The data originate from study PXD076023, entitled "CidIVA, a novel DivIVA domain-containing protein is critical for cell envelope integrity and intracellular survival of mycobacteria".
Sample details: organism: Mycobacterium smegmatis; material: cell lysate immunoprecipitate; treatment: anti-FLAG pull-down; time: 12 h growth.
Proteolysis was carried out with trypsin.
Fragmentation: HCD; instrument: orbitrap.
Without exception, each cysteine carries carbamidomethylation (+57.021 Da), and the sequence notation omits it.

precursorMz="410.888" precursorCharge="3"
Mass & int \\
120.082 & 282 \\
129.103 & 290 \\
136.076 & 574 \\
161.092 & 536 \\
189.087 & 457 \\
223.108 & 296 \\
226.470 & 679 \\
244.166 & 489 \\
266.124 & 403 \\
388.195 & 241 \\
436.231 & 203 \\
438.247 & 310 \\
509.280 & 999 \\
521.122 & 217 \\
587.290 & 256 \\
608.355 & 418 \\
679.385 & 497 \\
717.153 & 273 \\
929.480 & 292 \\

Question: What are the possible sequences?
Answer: STLSYAVAGHPK - 0.99

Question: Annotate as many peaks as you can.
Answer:
129.10 y1-H2O+
136.08 Imm-Y
161.09 a2+
189.09 b2+
244.17 y2+
266.12 AGH internal
438.25 y4+
509.28 y5+
608.36 y6+
679.39 y7+
929.48 y9+

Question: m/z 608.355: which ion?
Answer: At m/z 608.355 the ion is y6+, which denotes the last 6 residues (VAGHPK), charge 1+.

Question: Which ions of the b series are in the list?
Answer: b2.